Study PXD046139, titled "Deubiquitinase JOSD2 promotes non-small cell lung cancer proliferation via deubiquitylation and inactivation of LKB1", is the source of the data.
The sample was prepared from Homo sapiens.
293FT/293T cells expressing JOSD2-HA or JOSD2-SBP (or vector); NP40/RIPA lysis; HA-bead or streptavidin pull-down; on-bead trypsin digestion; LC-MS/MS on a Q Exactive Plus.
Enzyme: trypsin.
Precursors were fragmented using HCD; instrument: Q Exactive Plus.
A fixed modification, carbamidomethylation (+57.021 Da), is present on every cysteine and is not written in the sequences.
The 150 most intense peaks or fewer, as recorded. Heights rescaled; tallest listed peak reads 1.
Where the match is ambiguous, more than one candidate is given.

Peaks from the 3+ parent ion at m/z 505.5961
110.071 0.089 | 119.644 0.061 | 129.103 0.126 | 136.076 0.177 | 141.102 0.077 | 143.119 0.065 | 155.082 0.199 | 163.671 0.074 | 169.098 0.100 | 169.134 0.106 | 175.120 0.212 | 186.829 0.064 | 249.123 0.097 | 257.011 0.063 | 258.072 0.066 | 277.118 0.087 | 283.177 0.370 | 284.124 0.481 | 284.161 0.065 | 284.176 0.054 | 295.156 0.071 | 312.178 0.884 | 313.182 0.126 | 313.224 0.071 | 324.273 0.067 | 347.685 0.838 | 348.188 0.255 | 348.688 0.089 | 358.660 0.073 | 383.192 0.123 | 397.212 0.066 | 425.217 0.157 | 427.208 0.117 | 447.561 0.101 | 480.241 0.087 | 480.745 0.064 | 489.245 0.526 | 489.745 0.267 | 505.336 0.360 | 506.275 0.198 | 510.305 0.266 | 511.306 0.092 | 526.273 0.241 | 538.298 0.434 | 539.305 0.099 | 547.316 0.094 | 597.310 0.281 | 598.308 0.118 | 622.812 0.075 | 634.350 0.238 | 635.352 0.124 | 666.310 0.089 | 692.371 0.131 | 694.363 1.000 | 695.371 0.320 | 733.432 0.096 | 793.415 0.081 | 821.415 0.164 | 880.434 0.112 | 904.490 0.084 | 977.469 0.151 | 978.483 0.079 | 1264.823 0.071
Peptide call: GGT[Dehydrated]LGGIPGEPAVDHR
Confidence: likely, 80%
Ion assignments: 110.07 imm(H), 141.10 internal PA-CO, 155.08 internal PG, 169.10 internal PA, 175.12 y1, 284.12 internal PGE, 312.18 y2, 313.18 y2 isotope, 347.69 y6^2, 348.19 y6^2 isotope, 348.69 y6^2 2nd isotope, 383.19 internal PAVD, 425.22 b6, 427.21 y3, 480.24 y9-H2O^2, 480.75 y9-H2O^2 isotope, 489.25 y9^2, 489.75 y9^2 isotope, 510.31 a7, 511.31 a7 isotope, 526.27 y4, 538.30 b7, 539.31 b7 isotope, 597.31 y5, 598.31 y5 isotope, 692.37 b9, 694.36 y6, 695.37 y6 isotope, 793.42 a10, 821.42 b10, 880.43 y8